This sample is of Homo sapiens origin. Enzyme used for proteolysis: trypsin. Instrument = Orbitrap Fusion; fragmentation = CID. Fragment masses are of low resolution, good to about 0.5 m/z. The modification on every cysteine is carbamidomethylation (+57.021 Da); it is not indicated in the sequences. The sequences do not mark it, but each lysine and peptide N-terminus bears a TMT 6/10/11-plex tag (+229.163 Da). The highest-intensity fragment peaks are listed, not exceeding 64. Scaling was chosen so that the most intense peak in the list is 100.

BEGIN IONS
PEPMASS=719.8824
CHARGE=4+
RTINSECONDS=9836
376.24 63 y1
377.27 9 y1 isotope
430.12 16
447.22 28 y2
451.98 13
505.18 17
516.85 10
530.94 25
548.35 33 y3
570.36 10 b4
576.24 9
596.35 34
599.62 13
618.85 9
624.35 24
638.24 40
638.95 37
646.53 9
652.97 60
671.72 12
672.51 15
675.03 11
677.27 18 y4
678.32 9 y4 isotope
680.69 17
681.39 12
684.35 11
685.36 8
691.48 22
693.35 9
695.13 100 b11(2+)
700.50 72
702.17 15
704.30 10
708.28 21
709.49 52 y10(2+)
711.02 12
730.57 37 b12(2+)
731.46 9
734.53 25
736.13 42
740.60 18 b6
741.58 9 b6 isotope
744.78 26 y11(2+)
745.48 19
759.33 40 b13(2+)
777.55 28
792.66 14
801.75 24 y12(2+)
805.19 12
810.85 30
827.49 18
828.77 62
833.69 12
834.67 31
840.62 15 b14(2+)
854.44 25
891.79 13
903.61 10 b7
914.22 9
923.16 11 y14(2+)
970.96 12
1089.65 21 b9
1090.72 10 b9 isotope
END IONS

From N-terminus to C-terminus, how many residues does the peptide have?
It has 22 residues.

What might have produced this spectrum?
{"GALVLGYEGWLAGYQMNFETAK": "firm"}

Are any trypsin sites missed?
The peptide contains none.